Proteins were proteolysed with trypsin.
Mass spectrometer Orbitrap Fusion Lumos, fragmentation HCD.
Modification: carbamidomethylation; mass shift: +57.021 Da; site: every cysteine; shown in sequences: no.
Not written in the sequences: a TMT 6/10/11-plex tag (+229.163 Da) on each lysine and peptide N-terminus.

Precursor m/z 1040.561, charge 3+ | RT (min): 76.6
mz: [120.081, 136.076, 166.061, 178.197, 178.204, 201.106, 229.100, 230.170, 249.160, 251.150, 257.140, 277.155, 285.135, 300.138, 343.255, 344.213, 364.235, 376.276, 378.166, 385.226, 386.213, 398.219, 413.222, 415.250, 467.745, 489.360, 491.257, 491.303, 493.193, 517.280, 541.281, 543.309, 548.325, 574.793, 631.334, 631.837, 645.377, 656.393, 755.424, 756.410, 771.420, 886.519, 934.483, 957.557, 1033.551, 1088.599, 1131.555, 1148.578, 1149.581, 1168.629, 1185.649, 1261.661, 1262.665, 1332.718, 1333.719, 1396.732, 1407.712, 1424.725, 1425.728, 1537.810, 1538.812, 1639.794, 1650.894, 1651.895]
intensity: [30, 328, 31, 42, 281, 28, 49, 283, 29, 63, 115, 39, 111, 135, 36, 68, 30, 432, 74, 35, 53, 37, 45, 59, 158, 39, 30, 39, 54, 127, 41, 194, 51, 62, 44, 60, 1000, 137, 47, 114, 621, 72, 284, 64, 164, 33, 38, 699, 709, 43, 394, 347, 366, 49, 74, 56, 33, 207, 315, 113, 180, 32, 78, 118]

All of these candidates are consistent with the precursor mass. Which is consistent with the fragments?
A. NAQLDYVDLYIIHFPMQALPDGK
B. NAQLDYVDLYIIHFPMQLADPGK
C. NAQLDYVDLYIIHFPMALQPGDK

C
How many b and y ions does each candidate match? 19 for A, 18 for B and 21 for C.

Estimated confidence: 0.99
Peak assignments: 120.081 [imm. F], 136.076 [imm. Y], 201.106 [PM-CO internal], 229.100 [PM internal], 230.170 [tag ion], 249.160 [LY-CO internal], 251.150 [IH internal], 257.140 [HF-CO internal], 277.155 [LY internal], 285.135 [HF internal], 300.138 [PMA internal], 344.213 [b1], 364.235 [IIH internal], 376.276 [y1], 378.166 [DYV internal], 398.219 [IHF internal], 413.222 [PMAL internal], 415.250 [b2], 491.303 [y2], 493.193 [DYVD internal], 541.281 [PMALQ internal], 543.309 [b3], 548.325 [y3], 645.377 [y4], 656.393 [b4], 755.424 [y5-H2O], 756.410 [y5-NH3], 771.420 [b5], 886.519 [y6], 934.483 [b6], 957.557 [y7], 1033.551 [b7], 1088.599 [y8], 1131.555 [b8-NH3], 1148.578 [b8], 1149.581 [b8 M+1], 1168.629 [y9-NH3], 1185.649 [y9], 1261.661 [b9], 1262.665 [b9 M+1], 1332.718 [y10], 1333.719 [y10 M+1], 1396.732 [a10], 1424.725 [b10], 1425.728 [b10 M+1], 1537.810 [b11], 1538.812 [b11 M+1], 1650.894 [b12], 1651.895 [b12 M+1]